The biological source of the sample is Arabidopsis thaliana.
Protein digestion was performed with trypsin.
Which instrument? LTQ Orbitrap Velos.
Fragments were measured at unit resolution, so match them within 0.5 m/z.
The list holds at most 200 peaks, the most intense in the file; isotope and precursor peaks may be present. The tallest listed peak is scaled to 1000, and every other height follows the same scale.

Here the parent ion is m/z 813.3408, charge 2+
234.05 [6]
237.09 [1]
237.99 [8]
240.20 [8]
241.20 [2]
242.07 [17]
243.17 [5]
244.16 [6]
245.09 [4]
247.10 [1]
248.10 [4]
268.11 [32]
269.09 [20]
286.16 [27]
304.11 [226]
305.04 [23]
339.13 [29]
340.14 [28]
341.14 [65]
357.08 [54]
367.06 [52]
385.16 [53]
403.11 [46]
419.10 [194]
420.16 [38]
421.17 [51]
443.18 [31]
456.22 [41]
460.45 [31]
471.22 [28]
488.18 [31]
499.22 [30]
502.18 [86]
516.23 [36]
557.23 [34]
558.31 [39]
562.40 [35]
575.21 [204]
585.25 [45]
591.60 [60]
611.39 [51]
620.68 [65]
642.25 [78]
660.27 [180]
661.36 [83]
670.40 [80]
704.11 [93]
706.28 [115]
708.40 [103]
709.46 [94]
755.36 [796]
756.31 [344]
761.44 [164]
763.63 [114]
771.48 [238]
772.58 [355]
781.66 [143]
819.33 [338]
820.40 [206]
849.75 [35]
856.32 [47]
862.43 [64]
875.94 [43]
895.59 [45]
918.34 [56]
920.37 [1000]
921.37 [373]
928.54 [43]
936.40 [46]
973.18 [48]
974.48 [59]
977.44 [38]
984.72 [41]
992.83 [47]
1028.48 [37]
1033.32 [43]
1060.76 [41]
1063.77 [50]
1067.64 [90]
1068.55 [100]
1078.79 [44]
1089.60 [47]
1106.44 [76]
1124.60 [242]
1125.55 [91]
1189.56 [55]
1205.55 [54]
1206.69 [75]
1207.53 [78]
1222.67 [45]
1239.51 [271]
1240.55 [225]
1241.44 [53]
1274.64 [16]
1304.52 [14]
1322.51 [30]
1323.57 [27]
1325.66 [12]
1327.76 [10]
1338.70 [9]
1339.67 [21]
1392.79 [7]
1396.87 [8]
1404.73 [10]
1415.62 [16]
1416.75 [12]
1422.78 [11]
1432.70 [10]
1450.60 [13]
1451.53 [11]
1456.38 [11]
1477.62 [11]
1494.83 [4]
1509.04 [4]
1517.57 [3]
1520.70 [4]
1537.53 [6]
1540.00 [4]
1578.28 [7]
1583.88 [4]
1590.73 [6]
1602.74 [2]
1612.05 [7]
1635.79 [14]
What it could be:
* (+27.99)-DGSVDGFTPM(+15.99)GVDER [65%]
* DGS(+27.99)VDGFTPM(+15.99)GVDER [15%]
* anything else [20%]
Too few site-determining ions to place the modification firmly.
Precursor neutral mass: 1624.667 Da
Peak annotations for the first candidate:
m/z 304.11: y2
m/z 419.10: y3
m/z 575.21: y5
m/z 819.33: y7
m/z 920.37: y8
m/z 1067.64: y9
m/z 1124.60: y10
m/z 1239.51: y11
m/z 502.18: b5
m/z 706.28: b7
m/z 1207.53: b12
m/z 1322.51: b13
m/z 286.16: y2-H2O
m/z 557.23: y5-H2O
m/z 558.31: y5-NH3
m/z 1106.44: y10-H2O
m/z 1033.32: b10-H2O
m/z 1189.56: b12-H2O
m/z 420.16: y3+i
m/z 820.40: y7+i
m/z 921.37: y8+i
m/z 1125.55: y10+i
m/z 1240.55: y11+i
m/z 1323.57: b13+i